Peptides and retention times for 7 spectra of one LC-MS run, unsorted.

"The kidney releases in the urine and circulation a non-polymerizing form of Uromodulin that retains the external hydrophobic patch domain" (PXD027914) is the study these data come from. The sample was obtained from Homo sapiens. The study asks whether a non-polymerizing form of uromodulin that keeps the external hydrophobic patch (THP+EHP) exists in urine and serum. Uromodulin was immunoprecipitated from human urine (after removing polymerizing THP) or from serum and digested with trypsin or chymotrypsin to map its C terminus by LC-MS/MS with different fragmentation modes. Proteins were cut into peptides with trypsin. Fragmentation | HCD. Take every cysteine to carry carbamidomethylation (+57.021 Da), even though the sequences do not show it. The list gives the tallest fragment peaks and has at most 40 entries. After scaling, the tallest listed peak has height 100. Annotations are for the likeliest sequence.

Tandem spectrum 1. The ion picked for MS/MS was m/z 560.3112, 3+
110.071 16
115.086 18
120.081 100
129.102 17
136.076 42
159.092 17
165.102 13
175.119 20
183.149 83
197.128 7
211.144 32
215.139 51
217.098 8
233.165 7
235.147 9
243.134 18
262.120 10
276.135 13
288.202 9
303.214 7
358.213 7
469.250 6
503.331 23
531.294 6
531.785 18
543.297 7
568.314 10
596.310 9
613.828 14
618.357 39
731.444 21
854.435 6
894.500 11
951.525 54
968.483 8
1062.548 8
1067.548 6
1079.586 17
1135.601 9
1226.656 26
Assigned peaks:
y1	175.12
y2	303.21
y4	503.33
y5	618.36
y6	731.44
y7	894.50
y8	951.53
y9	1079.59
y10	1226.66
y10++	613.83
b2	243.13
y9-NH3	1062.55
y9-H2O++	531.29
y9-NH3++	531.79
a2	215.14
int. PI-CO	183.15
int. PI	211.14
int. FQ	276.14
int. PIF	358.21
F immonium	120.08
Y immonium	136.08
Suggested sequence: LEPIFQGYIDSLKR, 99%
tR = 95.8 min

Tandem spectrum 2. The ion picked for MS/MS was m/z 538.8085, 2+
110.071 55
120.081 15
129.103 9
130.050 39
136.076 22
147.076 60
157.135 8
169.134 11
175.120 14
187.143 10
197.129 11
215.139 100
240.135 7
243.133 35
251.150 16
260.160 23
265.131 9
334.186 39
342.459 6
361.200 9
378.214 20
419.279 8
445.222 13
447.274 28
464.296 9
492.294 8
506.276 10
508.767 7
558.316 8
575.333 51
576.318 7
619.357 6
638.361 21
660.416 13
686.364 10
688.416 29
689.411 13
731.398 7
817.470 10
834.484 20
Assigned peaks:
y1	147.08
y2	260.16
y5	638.36
y7	834.48
b2	243.13
b5	576.32
y1-NH3	130.05
a2	215.14
int. PV-CO	169.13
int. PV	197.13
int. HL	251.15
int. PVH	334.19
int. PVHL	447.27
int. HLQL	492.29
int. PVHLQ	575.33
int. PVHLQL	688.42
H immonium	110.07
Suggested sequence: LEPVHLQLQ, 99%
tR = 61.7 min

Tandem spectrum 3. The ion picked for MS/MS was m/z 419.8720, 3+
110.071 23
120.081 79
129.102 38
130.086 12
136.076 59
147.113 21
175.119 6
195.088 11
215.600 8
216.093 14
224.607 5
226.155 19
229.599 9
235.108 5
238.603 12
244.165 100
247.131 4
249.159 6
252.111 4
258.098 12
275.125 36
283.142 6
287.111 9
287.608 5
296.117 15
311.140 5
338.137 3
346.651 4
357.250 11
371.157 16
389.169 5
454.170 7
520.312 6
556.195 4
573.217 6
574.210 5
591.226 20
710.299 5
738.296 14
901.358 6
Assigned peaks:
y1	147.11
y2	244.17
y3	357.25
y4	520.31
b2	275.13
b3	389.17
b3++	195.09
b4++	238.60
b5	591.23
b5++	296.12
b6	738.30
b7	901.36
y1-H2O	129.10
y1-NH3	130.09
y2-H2O	226.16
b3-H2O	371.16
b4-H2O++	229.60
b5-H2O	573.22
b5-H2O++	287.11
a2	247.13
a6	710.30
int. HN	252.11
int. FY-CO	283.14
int. FY	311.14
int. HNSD	454.17
H immonium	110.07
F immonium	120.08
Y immonium	136.08
Suggested sequence: HHNSDFYIPK, 99%
tR = 20.1 min

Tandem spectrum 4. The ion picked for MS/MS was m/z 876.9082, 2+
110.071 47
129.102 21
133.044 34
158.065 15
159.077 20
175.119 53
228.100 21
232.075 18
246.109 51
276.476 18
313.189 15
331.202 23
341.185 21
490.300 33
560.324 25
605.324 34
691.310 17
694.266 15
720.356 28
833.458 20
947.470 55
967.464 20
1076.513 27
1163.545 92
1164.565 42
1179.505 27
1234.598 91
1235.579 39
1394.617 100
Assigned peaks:
y1	175.12
y4	490.30
y5	605.32
y6	720.36
y8	947.47
y9	1076.51
y10	1163.55
y11	1234.60
y12	1394.62
b2	159.08
b3	246.11
b3-H2O	228.10
b4-H2O	341.19
int. CA	232.08
C(cam) immonium	133.04
Suggested sequence: TGSICASENIN[+0.9840]DTLTR, 98%
tR = 56.8 min

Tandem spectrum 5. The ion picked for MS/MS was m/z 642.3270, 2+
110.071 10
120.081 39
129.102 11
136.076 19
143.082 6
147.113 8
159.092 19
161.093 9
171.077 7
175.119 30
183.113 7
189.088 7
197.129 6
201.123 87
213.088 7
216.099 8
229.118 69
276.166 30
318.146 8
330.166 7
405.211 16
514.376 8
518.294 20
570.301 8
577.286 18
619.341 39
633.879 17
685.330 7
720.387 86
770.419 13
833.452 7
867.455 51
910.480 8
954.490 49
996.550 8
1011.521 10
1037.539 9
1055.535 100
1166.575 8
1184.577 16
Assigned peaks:
y1	175.12
y2	276.17
y3	405.21
y4	518.29
y5	619.34
y6	720.39
y7	867.46
y8	954.49
y9	1055.54
y10	1184.58
b2	229.12
b3	330.17
y10-H2O	1166.58
a2	201.12
int. TS-CO	161.09
int. TS-H2O	171.08
int. TS	189.09
F immonium	120.08
Suggested sequence: VETSFTTLETR, 99%
tR = 49.9 min

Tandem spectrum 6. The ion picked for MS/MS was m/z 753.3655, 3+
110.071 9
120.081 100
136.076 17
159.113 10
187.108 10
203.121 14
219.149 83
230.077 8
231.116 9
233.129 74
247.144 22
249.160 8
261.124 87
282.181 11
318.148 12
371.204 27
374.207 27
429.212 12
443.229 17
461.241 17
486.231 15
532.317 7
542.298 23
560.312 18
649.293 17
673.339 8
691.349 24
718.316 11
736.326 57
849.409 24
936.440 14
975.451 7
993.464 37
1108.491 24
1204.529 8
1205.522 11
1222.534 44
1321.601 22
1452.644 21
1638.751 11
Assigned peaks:
y3	371.20
y4	486.23
y5	649.29
y6	736.33
y7	849.41
y8	936.44
y9	993.46
y10	1108.49
y11	1222.53
y12	1321.60
y13	1452.64
y15	1638.75
b2	247.14
y6-H2O	718.32
y9-H2O	975.45
y11-H2O	1204.53
a2	219.15
int. SV-CO	159.11
int. SV	187.11
int. VM-CO	203.12
int. NN[+0.9840]	230.08
int. VM	231.12
int. PY-CO	233.13
int. PY	261.12
int. SVM	318.15
int. PYI	374.21
int. PYIS	461.24
int. PYISV	560.31
int. PYISVM	691.35
H immonium	110.07
F immonium	120.08
Y immonium	136.08
y11-H2O isotope	1205.52
Suggested sequence: VFPYISVMVNN[+0.9840]GSLSYDHSK, 99%
tR = 105.1 min

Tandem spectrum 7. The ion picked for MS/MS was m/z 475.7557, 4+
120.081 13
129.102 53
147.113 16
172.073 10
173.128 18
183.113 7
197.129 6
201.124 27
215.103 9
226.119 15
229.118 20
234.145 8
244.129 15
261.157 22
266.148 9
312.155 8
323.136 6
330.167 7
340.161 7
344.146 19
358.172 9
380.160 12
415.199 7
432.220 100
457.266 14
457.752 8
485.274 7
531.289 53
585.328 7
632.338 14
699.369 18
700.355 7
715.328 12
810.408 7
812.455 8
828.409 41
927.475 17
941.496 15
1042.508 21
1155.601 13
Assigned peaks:
y1	147.11
y2	261.16
y4	432.22
y5	531.29
y5++	266.15
y6	632.34
b2	229.12
b3	344.15
b5	585.33
b6	700.36
b7	828.41
b8	941.50
b10	1155.60
y1-H2O	129.10
y2-NH3	244.13
y3-NH3	358.17
y4-NH3	415.20
b7-H2O	810.41
a2	201.12
int. GN	172.07
int. VD	215.10
int. DLT-H2O	312.16
int. DLT	330.17
int. LKDQ	485.27
Suggested sequence: IDDLKDQIVDLTVGNNK, 99%
tR = 88.2 min